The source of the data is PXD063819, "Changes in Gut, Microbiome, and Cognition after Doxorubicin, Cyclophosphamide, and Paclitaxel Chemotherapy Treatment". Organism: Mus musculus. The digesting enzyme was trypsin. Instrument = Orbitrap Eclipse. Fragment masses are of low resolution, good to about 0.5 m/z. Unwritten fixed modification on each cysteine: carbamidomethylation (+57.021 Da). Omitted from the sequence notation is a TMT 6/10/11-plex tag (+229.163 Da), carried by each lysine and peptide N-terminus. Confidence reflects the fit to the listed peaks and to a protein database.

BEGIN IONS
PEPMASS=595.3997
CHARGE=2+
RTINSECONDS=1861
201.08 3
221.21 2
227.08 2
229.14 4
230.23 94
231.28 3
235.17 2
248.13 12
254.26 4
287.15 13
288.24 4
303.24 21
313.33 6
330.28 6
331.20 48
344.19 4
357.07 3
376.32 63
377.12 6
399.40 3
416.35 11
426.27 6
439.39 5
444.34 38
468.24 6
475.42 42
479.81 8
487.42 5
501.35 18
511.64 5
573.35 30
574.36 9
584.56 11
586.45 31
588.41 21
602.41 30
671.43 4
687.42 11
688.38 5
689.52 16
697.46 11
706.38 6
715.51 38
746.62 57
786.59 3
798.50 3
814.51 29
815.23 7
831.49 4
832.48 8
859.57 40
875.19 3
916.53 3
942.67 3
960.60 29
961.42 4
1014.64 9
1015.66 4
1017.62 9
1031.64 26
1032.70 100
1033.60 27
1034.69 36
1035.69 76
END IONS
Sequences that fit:
1. TLGTIVK, probability 0.99
Mods: only the fixed ones | Molecular formula: C49[13C]8H102N10[15N]2O14 | Explained intensity: 46% | Cleavages seen: 6 of 6 | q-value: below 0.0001 | From protein: Complement factor H (Cfh, P06909) | Stretches of unproven order: none
Peak annotations: 303.24 [a1+], 331.20 [b1+], 376.32 [y1+], 416.35 [a2+], 426.27 [b2-H2O+], 444.34 [b2+], 475.42 [y2+], 501.35 [b3+], 586.45 [precursor-H2O++], 588.41 [y3+], 602.41 [b4+], 671.43 [y4-H2O+], 689.52 [y4+], 697.46 [b5-H2O+], 715.51 [b5+], 746.62 [y5+], 786.59 [a6+], 814.51 [b6+], 859.57 [y6+]